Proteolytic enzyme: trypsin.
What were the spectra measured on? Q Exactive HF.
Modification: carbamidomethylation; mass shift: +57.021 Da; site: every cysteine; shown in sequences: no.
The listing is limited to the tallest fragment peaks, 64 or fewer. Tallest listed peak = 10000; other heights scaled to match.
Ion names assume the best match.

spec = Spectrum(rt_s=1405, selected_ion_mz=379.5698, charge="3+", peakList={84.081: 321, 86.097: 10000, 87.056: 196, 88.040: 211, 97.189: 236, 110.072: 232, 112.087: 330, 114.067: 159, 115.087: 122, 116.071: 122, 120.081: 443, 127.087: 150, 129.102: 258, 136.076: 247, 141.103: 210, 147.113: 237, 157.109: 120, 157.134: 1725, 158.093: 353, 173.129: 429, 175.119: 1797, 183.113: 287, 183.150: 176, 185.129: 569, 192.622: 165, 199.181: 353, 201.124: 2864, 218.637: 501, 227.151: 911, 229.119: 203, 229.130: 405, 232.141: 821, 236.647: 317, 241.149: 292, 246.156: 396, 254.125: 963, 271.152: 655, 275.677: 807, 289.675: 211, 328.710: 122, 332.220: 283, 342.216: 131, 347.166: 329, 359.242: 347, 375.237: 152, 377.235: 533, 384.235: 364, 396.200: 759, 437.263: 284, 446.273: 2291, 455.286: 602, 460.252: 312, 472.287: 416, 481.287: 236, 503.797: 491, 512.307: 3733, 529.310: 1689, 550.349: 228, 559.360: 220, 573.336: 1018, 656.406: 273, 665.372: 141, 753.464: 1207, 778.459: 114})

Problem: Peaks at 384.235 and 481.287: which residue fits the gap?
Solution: The interval measures 97.052 and matches proline (P), residue mass 97.053.

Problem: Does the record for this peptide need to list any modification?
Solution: No modification to report.

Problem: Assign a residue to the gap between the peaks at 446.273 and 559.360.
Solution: Observed difference: 113.087. Matching residue: leucine or isoleucine (L/I). Residue mass: 113.084.

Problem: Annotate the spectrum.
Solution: L/I immonium 86.097; N immonium 87.056; R-NH3 immonium 112.087; y1-H2O 157.109; int LA-CO 157.134; y1-NH3 158.093; int IS-CO 173.129; y1 175.119; int IS-H2O 183.113; int LA 185.129; b3 2+ 192.622; int IS 201.124; y2-NH3 229.130; b4-H2O 2+ 232.141; b4 2+ 241.149; y2 246.156; int NR 271.152; b5 2+ 289.675; y6 2+ 328.710; y3-NH3 342.216; y3 359.242; y7 2+ 377.235; b3 384.235; y4 446.273; y8 2+ 455.286; b4 481.287; y9-NH3 2+ 503.797; y9 2+ 512.307; y5 559.360; y6 656.406; y7 753.464; b7 778.459

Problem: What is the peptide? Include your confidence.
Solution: INRPPISLAR
Chance of being right: 0.99

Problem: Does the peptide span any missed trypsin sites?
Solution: No, none.

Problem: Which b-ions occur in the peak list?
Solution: b3, b4, b5 and b7.